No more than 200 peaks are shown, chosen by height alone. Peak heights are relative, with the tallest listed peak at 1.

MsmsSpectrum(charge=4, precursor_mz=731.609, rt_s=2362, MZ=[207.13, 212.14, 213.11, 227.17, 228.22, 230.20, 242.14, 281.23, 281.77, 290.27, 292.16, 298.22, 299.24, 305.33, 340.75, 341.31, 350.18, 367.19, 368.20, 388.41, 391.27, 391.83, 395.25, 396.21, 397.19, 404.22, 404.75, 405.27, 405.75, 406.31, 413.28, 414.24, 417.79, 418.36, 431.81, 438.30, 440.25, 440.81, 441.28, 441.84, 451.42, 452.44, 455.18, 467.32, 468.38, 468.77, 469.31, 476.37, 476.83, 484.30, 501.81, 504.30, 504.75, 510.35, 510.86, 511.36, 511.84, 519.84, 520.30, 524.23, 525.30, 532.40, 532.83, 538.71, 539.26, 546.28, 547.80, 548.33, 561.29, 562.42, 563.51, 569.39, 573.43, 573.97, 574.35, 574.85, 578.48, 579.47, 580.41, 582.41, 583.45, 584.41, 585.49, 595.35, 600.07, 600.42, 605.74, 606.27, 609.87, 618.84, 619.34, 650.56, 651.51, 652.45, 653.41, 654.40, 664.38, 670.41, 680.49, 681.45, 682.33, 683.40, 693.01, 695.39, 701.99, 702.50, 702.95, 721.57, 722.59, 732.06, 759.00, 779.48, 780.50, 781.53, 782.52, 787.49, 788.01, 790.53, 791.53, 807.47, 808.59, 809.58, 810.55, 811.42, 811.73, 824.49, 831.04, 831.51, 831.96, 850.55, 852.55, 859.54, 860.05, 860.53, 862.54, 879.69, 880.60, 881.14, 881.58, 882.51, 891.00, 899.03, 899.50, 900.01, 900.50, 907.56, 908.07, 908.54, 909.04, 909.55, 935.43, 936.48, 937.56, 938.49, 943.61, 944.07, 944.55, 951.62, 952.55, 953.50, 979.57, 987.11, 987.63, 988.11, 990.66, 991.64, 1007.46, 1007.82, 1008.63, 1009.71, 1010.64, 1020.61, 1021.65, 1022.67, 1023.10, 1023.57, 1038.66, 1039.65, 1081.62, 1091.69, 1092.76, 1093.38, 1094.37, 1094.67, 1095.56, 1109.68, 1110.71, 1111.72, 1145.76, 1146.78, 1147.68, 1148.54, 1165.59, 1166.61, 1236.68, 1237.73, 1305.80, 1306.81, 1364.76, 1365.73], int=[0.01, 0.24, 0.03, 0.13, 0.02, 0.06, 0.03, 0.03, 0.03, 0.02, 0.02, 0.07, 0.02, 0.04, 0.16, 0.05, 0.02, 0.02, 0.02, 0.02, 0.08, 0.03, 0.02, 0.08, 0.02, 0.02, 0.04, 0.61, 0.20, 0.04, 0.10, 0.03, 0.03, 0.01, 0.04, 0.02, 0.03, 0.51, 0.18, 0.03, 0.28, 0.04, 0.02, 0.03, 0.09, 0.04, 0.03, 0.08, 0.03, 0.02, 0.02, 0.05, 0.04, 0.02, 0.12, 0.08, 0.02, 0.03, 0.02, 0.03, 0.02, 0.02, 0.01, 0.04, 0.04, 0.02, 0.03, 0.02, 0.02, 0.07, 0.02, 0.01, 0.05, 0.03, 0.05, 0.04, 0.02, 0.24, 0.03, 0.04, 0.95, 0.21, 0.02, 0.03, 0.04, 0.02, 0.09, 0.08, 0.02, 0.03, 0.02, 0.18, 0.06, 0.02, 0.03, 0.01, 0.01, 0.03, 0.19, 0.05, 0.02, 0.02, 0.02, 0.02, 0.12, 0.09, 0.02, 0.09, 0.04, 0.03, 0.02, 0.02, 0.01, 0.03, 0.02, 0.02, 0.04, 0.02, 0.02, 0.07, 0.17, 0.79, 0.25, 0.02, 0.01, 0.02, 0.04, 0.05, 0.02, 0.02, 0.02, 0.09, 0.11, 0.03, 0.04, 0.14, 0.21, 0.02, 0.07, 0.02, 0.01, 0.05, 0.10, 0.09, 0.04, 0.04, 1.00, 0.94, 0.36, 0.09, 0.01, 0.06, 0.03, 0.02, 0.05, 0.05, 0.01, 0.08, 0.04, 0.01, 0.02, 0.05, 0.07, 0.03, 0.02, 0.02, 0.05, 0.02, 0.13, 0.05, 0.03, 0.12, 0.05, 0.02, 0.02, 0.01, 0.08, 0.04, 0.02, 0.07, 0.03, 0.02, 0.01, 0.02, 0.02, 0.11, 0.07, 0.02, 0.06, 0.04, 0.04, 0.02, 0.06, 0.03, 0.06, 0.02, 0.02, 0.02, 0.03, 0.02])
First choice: (tmtpro)-YDPEAASAPGSGNPC(cam)HEASAAQK(tmtpro)
Chance of being right: 99%
Elemental formula: C111[13C]14H193N31[15N]4O43S | Calculated mass: 2922.4063 Da | Bond coverage: 20 of 22 | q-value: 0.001 | Protein match: Dermcidin (DCD, P81605) | Peptide ends: one end was not made by the enzyme | Residues whose order the peaks leave open: S11-N13
Interpreted peaks: y1 = 451.42, y1 isotope = 452.44, b1 = 468.38, b6++ = 476.37, y2 = 579.47, y2 isotope = 580.41, b2 = 583.45, b2 isotope = 584.41, y15+++ = 605.74, y3 = 650.56, y3 isotope = 651.51, b3 = 680.49, b3 isotope = 681.45, y10++ = 701.99, y4 = 721.57, y4 isotope = 722.59, y5 = 808.59, b4 = 809.58, b4 isotope = 810.55, y13++ = 831.04, y14++ = 859.54, y6 = 879.69, b5 = 880.60, y15++ = 908.07, y16++ = 943.61, b6 = 951.62, b6 isotope = 952.55, y17++ = 987.11, y7 = 1008.63, y7 isotope = 1009.71, b7-H2O = 1020.61, b7-H2O isotope = 1021.65, b7 = 1038.66, b7 isotope = 1039.65, b8-H2O = 1091.69, b8-H2O isotope = 1092.76, b8 = 1109.68, b8 isotope = 1110.71, y8 = 1145.76, y8 isotope = 1146.78, y9 = 1305.80, y9 isotope = 1306.81

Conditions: Sampled organism(s): Homo sapiens. Cleaved with trypsin. The instrument was Orbitrap Eclipse, and the fragmentation method was HCD. Low-resolution MS/MS; allow 0.5 m/z on fragment masses.